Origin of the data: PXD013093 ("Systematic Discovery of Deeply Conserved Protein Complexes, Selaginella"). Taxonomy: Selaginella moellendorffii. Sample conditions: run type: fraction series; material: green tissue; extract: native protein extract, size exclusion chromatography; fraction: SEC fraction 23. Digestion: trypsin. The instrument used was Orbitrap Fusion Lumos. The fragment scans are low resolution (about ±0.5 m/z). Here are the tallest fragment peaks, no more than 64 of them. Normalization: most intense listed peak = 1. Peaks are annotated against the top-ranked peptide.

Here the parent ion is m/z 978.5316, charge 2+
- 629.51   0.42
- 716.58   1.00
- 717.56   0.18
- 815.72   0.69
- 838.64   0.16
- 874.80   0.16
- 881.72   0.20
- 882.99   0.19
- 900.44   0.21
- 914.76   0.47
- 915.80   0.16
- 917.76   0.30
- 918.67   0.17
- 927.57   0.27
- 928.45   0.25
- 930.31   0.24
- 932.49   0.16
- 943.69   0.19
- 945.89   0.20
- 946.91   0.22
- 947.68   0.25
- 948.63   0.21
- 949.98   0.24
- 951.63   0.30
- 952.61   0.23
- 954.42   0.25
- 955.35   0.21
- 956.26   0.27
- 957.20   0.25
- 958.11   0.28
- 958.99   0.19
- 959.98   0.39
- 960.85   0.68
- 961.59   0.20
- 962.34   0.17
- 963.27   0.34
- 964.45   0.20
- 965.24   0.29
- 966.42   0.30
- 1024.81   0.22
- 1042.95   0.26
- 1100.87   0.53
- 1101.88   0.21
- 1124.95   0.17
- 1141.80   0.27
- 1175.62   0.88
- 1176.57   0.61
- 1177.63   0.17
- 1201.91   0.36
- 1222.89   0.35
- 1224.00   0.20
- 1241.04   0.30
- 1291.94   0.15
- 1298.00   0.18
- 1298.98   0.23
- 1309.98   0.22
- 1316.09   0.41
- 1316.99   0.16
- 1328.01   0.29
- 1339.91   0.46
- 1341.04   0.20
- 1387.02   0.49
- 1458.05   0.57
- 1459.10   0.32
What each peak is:
y6	629.51
y7 +S	716.58
y8 +V	815.72
y9 +V	914.76
y10 +W	1100.87
y11 +T	1201.91
y12 +N	1316.09
y13 +A	1387.02
y14 +A	1458.05
b11	1141.80
b12 +V	1241.04
b13 +S	1328.01
b9-H2O	838.64
b10-H2O	1024.81
b12-H2O	1222.89
b13-H2O	1309.98
y7 isotope	717.56
y9 isotope	915.80
y10 isotope	1101.88
b12-H2O isotope	1224.00
y12 isotope	1316.99
y14 isotope	1459.10
Rank 1: VQASIAANTWVVSGPVQTK, 0.99
Modified residues: none
Calculated monoisotopic mass: 1955.0476 Da
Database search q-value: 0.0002
Precursor neutral mass: 1955.049 Da
Residues whose order the peaks leave open: V1-I5, G14-K19